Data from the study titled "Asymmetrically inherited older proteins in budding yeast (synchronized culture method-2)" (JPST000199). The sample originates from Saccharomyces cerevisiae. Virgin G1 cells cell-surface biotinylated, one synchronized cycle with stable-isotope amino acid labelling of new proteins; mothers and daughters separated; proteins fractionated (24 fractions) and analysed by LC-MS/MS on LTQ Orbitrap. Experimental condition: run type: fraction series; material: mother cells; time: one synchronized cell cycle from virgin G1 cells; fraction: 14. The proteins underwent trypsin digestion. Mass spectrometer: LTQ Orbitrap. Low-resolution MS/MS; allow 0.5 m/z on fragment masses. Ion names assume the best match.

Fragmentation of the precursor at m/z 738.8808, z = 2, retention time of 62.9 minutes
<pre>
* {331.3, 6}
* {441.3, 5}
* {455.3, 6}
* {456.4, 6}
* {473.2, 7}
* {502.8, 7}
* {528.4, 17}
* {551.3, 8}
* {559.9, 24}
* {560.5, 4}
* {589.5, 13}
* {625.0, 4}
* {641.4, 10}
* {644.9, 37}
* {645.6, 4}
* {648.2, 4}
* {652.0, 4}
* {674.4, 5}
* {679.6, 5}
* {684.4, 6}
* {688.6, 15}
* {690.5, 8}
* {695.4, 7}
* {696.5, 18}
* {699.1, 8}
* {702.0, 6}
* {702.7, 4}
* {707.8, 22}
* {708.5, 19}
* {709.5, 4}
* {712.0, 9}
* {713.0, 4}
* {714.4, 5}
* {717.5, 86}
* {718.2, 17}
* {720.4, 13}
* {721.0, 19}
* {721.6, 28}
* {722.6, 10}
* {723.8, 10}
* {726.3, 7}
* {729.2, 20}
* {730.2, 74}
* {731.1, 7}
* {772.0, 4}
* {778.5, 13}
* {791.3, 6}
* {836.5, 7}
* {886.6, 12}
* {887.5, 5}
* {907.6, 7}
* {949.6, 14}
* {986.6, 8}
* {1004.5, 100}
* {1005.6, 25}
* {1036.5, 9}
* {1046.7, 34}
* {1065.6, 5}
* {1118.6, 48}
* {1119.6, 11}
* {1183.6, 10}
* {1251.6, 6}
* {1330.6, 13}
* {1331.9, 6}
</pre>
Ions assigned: 331.3 a(4), 441.3 y(3), 455.3 b(5)-H2O, 473.2 b(5), 502.8 y(8)²⁺, 528.4 y(4), 559.9 y(9)²⁺, 641.4 y(5), 644.9 y(11)²⁺, 688.6 y(12)²⁺, 730.2 precursor-H2O²⁺, 778.5 y(6), 836.5 b(8), 907.6 y(7), 949.6 b(9), 986.6 y(8)-H2O, 1004.5 y(8), 1005.6 y(8) 13C, 1036.5 b(10), 1118.6 y(9), 1119.6 y(9) 13C, 1183.6 b(11), 1330.6 b(12)
Ranked matches: {"TSGINPEHLSFFK": 0.99}
Error: +4.2 ppm | Cleavages seen: 11 of 12 | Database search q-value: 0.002 | Organism: Saccharomyces cerevisiae